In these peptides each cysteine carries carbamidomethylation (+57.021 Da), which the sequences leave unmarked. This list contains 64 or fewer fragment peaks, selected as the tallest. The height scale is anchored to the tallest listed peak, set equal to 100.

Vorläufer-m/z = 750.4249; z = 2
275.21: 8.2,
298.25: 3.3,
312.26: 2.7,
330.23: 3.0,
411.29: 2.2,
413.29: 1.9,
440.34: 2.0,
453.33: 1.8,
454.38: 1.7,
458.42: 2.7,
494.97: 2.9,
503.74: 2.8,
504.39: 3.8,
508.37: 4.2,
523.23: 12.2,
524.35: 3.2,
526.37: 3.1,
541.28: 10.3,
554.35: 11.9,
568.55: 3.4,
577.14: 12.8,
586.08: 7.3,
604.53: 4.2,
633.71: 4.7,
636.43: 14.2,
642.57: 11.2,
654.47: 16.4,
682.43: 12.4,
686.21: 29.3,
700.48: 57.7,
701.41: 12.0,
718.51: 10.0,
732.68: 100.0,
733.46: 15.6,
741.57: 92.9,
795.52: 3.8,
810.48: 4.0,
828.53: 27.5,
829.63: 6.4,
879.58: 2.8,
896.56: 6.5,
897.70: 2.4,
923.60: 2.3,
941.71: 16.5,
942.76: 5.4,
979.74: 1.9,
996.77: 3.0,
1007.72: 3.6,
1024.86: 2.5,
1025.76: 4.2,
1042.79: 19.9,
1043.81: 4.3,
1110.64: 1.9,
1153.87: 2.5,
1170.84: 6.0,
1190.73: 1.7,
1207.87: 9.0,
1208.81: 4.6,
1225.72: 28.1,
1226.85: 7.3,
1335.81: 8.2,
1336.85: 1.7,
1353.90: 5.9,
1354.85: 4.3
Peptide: ESIQTLKPVNDKK
Match probability: 99%
Modifications: none
Chemical formula: C65H114N18O22
Calculated mass: 1498.8355 Da
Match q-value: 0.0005
Protein: 5-methyltetrahydrofolate-homocysteine methyltransferase (metH, A0A0H3KAS5)
Residues: 280-292
Species: Staphylococcus aureus
Precursor neutral mass: 1498.835 Da
Order not shown by the fragments: P8-V9
Annotation:
275.21: 8.2 = y2,
298.25: 3.3 = unassigned,
312.26: 2.7 = b3-H2O,
330.23: 3.0 = b3,
411.29: 2.2 = unassigned,
413.29: 1.9 = unassigned,
440.34: 2.0 = b4-H2O,
453.33: 1.8 = unassigned,
454.38: 1.7 = unassigned,
458.42: 2.7 = b4,
494.97: 2.9 = unassigned,
503.74: 2.8 = unassigned,
504.39: 3.8 = y4,
508.37: 4.2 = unassigned,
523.23: 12.2 = unassigned,
524.35: 3.2 = unassigned,
526.37: 3.1 = unassigned,
541.28: 10.3 = b5-H2O,
554.35: 11.9 = unassigned,
568.55: 3.4 = unassigned,
577.14: 12.8 = y10-H2O++,
586.08: 7.3 = y10++,
604.53: 4.2 = unassigned,
633.71: 4.7 = unassigned,
636.43: 14.2 = unassigned,
642.57: 11.2 = y11++,
654.47: 16.4 = b6-H2O,
682.43: 12.4 = y6-H2O,
686.21: 29.3 = y12++,
700.48: 57.7 = y6,
701.41: 12.0 = y6 isotope,
718.51: 10.0 = unassigned,
732.68: 100.0 = unassigned,
733.46: 15.6 = unassigned,
741.57: 92.9 = parent-H2O++,
795.52: 3.8 = unassigned,
810.48: 4.0 = y7-H2O,
828.53: 27.5 = y7,
829.63: 6.4 = y7 isotope,
879.58: 2.8 = b8-H2O,
896.56: 6.5 = unassigned,
897.70: 2.4 = unassigned,
923.60: 2.3 = y8-H2O,
941.71: 16.5 = y8,
942.76: 5.4 = y8 isotope,
979.74: 1.9 = unassigned,
996.77: 3.0 = b9,
1007.72: 3.6 = unassigned,
1024.86: 2.5 = unassigned,
1025.76: 4.2 = y9-NH3,
1042.79: 19.9 = y9,
1043.81: 4.3 = y9 isotope,
1110.64: 1.9 = b10,
1153.87: 2.5 = unassigned,
1170.84: 6.0 = y10,
1190.73: 1.7 = unassigned,
1207.87: 9.0 = unassigned,
1208.81: 4.6 = unassigned,
1225.72: 28.1 = b11,
1226.85: 7.3 = b11 isotope,
1335.81: 8.2 = b12-H2O,
1336.85: 1.7 = unassigned,
1353.90: 5.9 = unassigned,
1354.85: 4.3 = unassigned

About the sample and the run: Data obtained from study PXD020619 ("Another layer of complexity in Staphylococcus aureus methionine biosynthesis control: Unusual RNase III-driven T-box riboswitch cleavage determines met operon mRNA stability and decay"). Sample origin: Staphylococcus aureus subsp. aureus str. Newman. Sample conditions: strain: Newman; material: cells; medium: chemically defined medium without methionine; treatment: methionine addition after methionine deprivation; dose: 10 mM methionine. Digested with trypsin. Fragments were measured at unit resolution, so match them within 0.5 m/z.